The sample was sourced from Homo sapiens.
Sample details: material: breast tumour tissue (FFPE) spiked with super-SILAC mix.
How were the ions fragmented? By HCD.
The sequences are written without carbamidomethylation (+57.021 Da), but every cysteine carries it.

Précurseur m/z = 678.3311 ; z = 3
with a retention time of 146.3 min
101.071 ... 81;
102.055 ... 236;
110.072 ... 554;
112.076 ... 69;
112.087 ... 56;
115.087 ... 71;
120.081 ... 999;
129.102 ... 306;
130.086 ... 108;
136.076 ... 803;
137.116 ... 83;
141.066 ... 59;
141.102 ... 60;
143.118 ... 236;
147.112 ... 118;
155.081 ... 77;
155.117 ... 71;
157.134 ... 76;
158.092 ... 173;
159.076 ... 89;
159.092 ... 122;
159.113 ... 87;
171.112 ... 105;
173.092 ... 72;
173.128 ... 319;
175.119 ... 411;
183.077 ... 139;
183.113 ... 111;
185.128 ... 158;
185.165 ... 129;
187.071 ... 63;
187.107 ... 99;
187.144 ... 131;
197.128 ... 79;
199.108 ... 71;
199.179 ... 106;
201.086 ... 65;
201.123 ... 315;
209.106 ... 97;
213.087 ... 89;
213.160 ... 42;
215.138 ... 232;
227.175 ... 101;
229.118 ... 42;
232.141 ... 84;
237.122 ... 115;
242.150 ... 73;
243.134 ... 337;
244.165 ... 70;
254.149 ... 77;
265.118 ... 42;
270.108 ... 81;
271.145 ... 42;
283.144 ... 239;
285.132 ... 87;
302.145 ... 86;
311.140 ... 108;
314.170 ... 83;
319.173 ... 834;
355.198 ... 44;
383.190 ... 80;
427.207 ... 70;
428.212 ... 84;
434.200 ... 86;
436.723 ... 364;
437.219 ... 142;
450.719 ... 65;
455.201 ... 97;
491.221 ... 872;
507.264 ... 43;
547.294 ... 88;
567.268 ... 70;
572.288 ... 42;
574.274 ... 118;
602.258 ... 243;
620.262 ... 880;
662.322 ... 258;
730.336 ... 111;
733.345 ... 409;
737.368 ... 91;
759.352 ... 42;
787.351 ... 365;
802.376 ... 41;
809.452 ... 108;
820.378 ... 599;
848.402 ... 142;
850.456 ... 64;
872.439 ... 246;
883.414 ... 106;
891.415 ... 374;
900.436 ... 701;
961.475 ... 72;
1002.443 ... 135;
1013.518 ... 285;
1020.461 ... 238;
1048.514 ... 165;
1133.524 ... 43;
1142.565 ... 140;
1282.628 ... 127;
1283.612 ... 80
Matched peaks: 101.071 immonium Q | 102.055 immonium E | 110.072 immonium H | 112.087 immonium R-NH3 | 120.081 immonium F | 136.076 immonium Y | 141.066 int. AS-H2O | 143.118 int. GI-CO | 155.081 int. GP | 158.092 y1-NH3+ | 159.076 int. AS | 171.112 int. GI | 173.092 int. EA-CO | 173.128 int. SL-CO | 175.119 y1+ | 183.077 int. EA-H2O | 183.113 int. SL-H2O | 187.071 int. EG | 199.179 int. IL-CO | 201.086 int. EA | 201.123 int. SL | 215.138 int. LE-CO | 227.175 int. IL | 232.141 y2+ | 243.134 int. LE | 285.132 int. HF | 302.145 y3-NH3+ | 314.170 int. LEA | 319.173 y3+ | 427.207 a4+ | 434.200 y4+ | 450.719 b8++ | 455.201 b4+ | 491.221 y5+ | 507.264 b9++ | 567.268 int. PHFQG | 602.258 y6-H2O+ | 620.262 y6+ | 730.336 b6+ | 733.345 y7+ | 759.352 a7+ | 787.351 b7+ | 802.376 y8-H2O+ | 820.378 y8+ | 872.439 a8+ | 883.414 b8-NH3+ | 891.415 y9+ | 900.436 b8+ | 1002.443 y10-H2O+ | 1013.518 b9+ | 1020.461 y10+ | 1142.565 b10+ | 1282.628 b12-H2O+ | 1283.612 b12-NH3+
Best hit: YGPHFQGILEASLEGDSGR, confident, 99%
Mods: none; Formula: C89H133N25O30; Theoretical neutral mass: 2031.9650 Da; Explained intensity: 73%; Cleavages seen: 14 of 18; From protein: Fatty acid synthase (FASN, P49327); Location: 1001-1019; Species: Homo sapiens; Measured neutral mass: 2031.971 Da